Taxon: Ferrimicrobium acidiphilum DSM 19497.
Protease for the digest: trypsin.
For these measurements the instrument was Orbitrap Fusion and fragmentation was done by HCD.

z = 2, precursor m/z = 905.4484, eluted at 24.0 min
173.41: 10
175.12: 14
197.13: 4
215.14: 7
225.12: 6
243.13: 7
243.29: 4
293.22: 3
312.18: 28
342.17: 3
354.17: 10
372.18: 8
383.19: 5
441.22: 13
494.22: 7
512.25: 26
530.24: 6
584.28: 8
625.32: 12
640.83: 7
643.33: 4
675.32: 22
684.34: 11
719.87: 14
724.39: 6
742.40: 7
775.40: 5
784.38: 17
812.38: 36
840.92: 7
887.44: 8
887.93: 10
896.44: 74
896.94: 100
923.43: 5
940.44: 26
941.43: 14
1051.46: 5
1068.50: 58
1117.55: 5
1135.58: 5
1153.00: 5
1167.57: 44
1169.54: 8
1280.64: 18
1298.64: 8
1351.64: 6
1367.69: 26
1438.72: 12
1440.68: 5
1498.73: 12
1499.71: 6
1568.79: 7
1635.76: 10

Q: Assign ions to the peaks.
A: precursor-NH3++ 896.94 | precursor-H2O++ 896.44 | y8+ 1068.50 | y9+ 1167.57 | y6+ 812.38 | y2+ 312.18 | y4+ 512.25 | y7+ 940.44 | y11+ 1367.69 | y5+ 675.32 | y10+ 1280.64 | y13++ 784.38 | y12++ 719.87 | y1+ 175.12 | y3+ 441.22 | y12+ 1438.72 | b13+ 1498.73 | b6-H2O+ 625.32 | y11++ 684.34 | b3-H2O+ 354.17 | b14+ 1635.76 | y9++ 584.28 | b3+ 372.18 | b11+ 1298.64 | y10++ 640.83 | a2+ 215.14 | y14++ 840.92 | b7+ 742.40 | b2+ 243.13 | b7-H2O+ 724.39 | b5+ 530.24 | b12-H2O+ 1351.64 | b2-H2O+ 225.12 | b10-H2O+ 1117.55 | y8-NH3+ 1051.46 | b10+ 1135.58 | y7-NH3+ 923.43 | b6+ 643.33

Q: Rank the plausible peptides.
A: {"Q(+0.98)LEASLVQQHYAEHR": "near certain, 99%"}

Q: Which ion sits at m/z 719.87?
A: The m/z 719.87 peak is y12++, meaning the last 12 residues (ASLVQQHYAEHR), charge 2+.

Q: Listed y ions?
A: y1, y2, y3, y4, y5, y6, y7, y8, y9, y10, y11, y12, y13 and y14.

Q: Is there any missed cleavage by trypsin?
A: The peptide contains none.

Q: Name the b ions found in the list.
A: b2, b3, b5, b6, b7, b10, b11, b13 and b14.